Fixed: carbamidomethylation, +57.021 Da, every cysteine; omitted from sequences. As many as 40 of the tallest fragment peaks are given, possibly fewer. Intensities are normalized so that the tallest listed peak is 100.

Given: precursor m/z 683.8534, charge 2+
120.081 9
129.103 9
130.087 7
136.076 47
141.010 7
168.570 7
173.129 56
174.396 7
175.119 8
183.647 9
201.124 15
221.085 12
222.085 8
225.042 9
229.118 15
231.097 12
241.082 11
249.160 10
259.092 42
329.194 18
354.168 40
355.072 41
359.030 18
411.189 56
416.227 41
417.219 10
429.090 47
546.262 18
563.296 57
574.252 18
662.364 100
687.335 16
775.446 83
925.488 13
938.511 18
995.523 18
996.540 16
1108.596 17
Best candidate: EQ[+0.9840]LGYIVFSGPR
Assignment confidence: almost certain, 99%
Modified residues: deamidation on Q2 | Chemical formula: C63H95N15O19 | Calculated mass: 1365.6929 Da | Explained intensity: 65% | Backbone bonds with an ion: 9 of 11 | Source protein: Insulin-degrading enzyme (IDE, P14735) | Position in protein: 827-838 | Taxon: Homo sapiens | Neutral mass: 1365.692 Da
Explained peaks:
| m/z | ion |
|---|---|
| 175.119 | y1 |
| 329.194 | y3 |
| 416.227 | y4 |
| 563.296 | y5 |
| 662.364 | y6 |
| 775.446 | y7 |
| 938.511 | y8 |
| 995.523 | y9 |
| 259.092 | b2 |
| 546.262 | y5-17 |
| 241.082 | b2-18 |
| 354.168 | b3-18 |
| 411.189 | b4-18 |
| 574.252 | b5-18 |
| 687.335 | b6-18 |
| 231.097 | a2 |
| 120.081 | F immonium |
| 136.076 | Y immonium |

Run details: Origin (species): Homo sapiens. Protease for the digest: trypsin. Fragment ions were generated by HCD.